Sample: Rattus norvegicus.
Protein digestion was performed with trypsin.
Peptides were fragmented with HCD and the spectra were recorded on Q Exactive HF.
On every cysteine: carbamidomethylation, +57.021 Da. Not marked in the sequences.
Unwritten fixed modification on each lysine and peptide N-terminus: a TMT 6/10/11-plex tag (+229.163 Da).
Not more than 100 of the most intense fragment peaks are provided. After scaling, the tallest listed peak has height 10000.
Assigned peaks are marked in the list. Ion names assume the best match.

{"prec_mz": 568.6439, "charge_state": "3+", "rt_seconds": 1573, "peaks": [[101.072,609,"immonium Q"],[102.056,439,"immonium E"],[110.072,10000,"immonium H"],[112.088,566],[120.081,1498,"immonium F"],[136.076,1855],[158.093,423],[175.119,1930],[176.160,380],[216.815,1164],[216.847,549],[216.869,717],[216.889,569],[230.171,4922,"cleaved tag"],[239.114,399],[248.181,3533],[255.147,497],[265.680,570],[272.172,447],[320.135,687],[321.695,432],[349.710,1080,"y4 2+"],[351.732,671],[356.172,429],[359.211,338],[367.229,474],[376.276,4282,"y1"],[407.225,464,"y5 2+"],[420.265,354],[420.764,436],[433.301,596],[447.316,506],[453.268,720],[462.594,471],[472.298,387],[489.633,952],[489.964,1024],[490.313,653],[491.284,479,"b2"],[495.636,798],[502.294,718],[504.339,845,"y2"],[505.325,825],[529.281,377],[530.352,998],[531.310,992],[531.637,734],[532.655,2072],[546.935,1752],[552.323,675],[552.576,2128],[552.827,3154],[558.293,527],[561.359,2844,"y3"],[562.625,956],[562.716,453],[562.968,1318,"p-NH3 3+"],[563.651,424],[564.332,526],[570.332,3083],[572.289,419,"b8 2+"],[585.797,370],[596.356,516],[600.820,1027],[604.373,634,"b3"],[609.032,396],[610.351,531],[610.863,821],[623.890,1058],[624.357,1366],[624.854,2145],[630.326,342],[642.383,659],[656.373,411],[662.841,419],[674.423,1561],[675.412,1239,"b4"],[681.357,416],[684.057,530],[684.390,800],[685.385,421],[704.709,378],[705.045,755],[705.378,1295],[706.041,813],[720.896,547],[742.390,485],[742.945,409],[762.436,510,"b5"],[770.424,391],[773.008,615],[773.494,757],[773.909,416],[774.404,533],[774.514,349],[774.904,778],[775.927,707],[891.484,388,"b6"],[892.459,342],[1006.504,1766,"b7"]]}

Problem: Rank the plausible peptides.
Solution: NFLASEDHGQK
Certainty: 99%

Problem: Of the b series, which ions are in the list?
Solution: b2, b3, b4, b5, b6, b7 and b8.

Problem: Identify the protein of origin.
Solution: Kelch repeat and BTB (POZ) domain containing 3 (Predicted), isoform CRA_a (Kbtbd3, A6KQJ4), residues 23 to 33.